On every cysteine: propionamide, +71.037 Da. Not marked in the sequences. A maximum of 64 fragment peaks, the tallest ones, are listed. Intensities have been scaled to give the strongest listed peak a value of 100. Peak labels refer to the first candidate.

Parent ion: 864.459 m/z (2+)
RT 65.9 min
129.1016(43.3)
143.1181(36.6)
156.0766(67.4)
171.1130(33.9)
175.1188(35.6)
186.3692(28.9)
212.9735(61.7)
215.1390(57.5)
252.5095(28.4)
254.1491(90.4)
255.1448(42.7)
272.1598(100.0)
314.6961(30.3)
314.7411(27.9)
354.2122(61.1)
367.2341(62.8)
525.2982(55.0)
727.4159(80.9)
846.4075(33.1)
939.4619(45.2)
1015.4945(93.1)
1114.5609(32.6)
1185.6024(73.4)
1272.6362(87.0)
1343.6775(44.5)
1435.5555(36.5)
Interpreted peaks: y1+ at 156.0766 | y2+ at 255.1448 | y3+ at 354.2122 | y6+ at 727.4159 | y8+ at 1015.4945 | y9+ at 1114.5609 | y10+ at 1185.6024 | y11+ at 1272.6362 | y12+ at 1343.6775 | b2+ at 171.1130 | b3+ at 272.1598 | b3-H2O+ at 254.1491 | b4-H2O+ at 367.2341 | b6-H2O+ at 525.2982 | a2+ at 143.1181 | TI internal at 215.1390
Interpretation: AVTIASAVNCPLYVVH, near certain, 99%
Formula: C78H126N20O22S | Monoisotopic mass: 1726.9076 Da | Share of listed intensity explained: 73% | Cleavages seen: 11 of 15 | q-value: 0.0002 | Organism: Bos taurus | Measured neutral mass: 1726.903 Da | Termini: one end was not made by the enzyme

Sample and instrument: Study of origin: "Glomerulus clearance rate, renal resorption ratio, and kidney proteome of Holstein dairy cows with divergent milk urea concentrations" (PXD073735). The specimen is from Bos taurus. Experimental condition: strain: German Holstein; material: kidney cortex and medulla; medium: total mixed ration, 15% crude protein. Digestion: trypsin. Spectra from Q Exactive HF.